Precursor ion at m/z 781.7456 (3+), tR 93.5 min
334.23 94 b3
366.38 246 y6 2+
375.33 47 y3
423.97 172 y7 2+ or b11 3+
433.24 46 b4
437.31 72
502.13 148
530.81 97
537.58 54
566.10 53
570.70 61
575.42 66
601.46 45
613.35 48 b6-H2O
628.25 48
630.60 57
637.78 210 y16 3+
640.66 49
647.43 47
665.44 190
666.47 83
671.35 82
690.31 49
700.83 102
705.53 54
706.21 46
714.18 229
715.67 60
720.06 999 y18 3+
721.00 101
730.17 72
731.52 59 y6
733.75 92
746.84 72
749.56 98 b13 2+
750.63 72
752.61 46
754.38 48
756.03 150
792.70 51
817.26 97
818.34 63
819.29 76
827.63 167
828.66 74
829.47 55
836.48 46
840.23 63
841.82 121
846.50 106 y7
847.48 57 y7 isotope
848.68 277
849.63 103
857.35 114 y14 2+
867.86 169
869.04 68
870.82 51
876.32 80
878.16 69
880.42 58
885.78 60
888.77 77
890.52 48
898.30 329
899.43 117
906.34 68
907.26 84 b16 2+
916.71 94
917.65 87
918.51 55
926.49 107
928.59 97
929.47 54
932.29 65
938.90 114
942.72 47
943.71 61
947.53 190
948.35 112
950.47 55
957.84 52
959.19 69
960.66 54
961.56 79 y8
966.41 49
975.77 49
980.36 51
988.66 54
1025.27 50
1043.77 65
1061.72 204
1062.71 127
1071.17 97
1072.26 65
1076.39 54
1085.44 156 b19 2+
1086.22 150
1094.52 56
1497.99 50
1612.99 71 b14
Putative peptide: ADFVVVHFRPTLDDISRAER
Confidence: confident
Could also be: -
Matched intensity: 27% | Observed mass: 2342.215 Da | Stretches of unproven order: A1-D2, H7-L12, I15-S16, A18-E19

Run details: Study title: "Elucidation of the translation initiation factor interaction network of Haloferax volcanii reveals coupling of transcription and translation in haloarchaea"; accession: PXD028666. The sample was prepared from Haloferax volcanii. Sample details: material: cytoplasmic extract, nickel affinity eluate; extract: His6-tag co-affinity isolation, tryptic digest. Protease: trypsin. Precursors were fragmented using CID; instrument: LTQ Orbitrap Velos. Low-resolution MS/MS; allow 0.5 m/z on fragment masses.